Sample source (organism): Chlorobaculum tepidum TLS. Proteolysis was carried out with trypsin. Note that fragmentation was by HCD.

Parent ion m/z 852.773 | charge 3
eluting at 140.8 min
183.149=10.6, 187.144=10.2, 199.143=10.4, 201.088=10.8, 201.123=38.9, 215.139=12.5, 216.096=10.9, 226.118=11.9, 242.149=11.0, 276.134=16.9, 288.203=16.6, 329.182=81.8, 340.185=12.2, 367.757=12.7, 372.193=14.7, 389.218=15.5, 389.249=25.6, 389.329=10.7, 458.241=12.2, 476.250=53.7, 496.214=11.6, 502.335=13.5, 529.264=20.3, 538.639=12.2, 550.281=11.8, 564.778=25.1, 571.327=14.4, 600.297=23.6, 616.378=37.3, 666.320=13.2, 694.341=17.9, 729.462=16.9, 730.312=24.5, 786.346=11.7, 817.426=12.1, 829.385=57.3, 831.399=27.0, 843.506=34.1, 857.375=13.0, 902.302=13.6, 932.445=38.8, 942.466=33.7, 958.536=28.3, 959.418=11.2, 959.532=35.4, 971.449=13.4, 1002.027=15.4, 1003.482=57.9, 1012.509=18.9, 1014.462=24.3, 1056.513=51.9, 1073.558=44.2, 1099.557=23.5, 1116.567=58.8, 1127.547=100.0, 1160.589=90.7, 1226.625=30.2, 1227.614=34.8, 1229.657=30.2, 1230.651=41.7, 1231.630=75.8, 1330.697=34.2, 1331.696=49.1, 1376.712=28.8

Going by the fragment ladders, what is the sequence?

A neutral mass of 2555.297 Da follows from the precursor at m/z 852.773 with charge 3+.

y series, reading in from the C-terminus, initial value water plus a proton (19.018):
y2 288.203: +269.185 = a gap that fits L/I + R (order open)
y3 389.249: +101.046 = T
y4 502.335: +113.086 = L/I
y5 616.378: +114.043 = N
y6 729.462: +113.084 = L/I
y7 843.506: +114.044 = N
y8 958.536: +115.030 = D
y9 1073.558: +115.022 = D
y10 1160.589: +87.031 = S
y11 1231.630: +71.041 = A
y12 1330.697: +99.067 = V
What remains between the final y ion and the whole peptide (MH+)? 1225.61 = a stretch of undetermined residues

Stepping through the b ions from the N-terminus, beginning from a proton (1.007):
b ion 730.312: +729.305 = a stretch of undetermined residues
b ion 829.385: +99.073 = V
b ion 942.466: +113.081 = L/I
b ion 1056.513: +114.047 = perhaps N, or G + G
b ion 1127.547: +71.034 = A
b ion 1226.625: +99.078 = V

That gives [gap 729.305]VL[gap 114.047]AVVASDDNLNLT[gap 269.185]; these steps do not settle the rest. Each L may be isoleucine.

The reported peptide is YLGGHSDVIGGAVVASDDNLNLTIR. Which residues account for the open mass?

729.305 Da is YLGGHSD, whose residues add up to 729.308.
114.047 Da is GG, whose residues add up to 114.043.
269.185 Da is IR, whose residues add up to 269.185.
Total: 2555.298 Da calculated, 2555.297 Da from the precursor.

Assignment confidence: very high
Assigned peaks: [(288.203, "y2+ +IR"), (389.249, "y3+ +T"), (502.335, "y4+ +L"), (616.378, "y5+ +N"), (729.462, "y6+ +L"), (843.506, "y7+ +N"), (958.536, "y8+ +D"), (1073.558, "y9+ +D"), (1160.589, "y10+ +S"), (1231.630, "y11+ +A"), (1330.697, "y12+ +V"), (730.312, "b7+"), (829.385, "b8+ +V"), (942.466, "b9+ +I"), (1056.513, "b11+ +GG"), (1127.547, "b12+ +A"), (1226.625, "b13+ +V"), (1099.557, "a12+"), (187.144, "int. LT-CO"), (199.143, "int. VV"), (215.139, "int. LT"), (329.182, "int. NLT"), (1331.696, "y12+ isotope")]